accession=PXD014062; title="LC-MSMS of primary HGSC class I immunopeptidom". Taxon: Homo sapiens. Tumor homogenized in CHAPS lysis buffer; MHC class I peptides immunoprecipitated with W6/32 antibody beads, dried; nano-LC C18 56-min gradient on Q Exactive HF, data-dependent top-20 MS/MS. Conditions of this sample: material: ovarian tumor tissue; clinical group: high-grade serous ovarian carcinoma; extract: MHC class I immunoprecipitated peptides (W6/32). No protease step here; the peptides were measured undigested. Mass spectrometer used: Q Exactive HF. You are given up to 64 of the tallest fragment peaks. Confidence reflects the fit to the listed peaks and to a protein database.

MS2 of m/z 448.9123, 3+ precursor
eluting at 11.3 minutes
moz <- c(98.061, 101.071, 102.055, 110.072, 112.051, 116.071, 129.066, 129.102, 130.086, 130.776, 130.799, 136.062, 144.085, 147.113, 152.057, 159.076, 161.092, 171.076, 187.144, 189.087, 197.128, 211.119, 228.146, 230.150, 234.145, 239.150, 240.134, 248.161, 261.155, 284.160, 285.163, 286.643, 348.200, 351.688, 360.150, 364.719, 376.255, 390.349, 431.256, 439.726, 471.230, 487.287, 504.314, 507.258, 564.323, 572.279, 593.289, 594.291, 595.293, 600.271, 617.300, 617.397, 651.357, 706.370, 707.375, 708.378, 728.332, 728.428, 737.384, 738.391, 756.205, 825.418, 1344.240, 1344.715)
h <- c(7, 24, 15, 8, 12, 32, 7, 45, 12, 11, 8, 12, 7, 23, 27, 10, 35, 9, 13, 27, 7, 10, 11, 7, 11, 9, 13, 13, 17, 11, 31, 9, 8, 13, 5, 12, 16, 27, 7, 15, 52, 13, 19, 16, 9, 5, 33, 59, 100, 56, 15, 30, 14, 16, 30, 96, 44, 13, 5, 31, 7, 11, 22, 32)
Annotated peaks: 147.113 y1, 248.161 y2, 376.255 y3, 504.314 y4, 617.397 y5, 228.146 b2, 471.230 b4, 600.271 b5, 728.332 b6, 129.102 y1-H2O, 130.086 y1-NH3, 230.150 y2-H2O, 116.071 y2-NH3^2, 487.287 y4-NH3, 728.428 y6-NH3, 364.719 y6-NH3^2, 211.119 b2-NH3, 572.279 a5, 1344.715 p, 101.071 Q immonium, 102.055 E immonium
Proposed peptides:
1) ARQDEQLQKTK (confidence 0.99)
Calculated mass: 1343.7157 Da
Intensity explained: 37%
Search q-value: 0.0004
Protein match: Clathrin light chain A (CLTA, P09496)
Protein positions: 148-158
Protein's organism: Homo sapiens
Measured neutral mass: 1343.715 Da
Stretches of unproven order: A1-R2, Q3-D4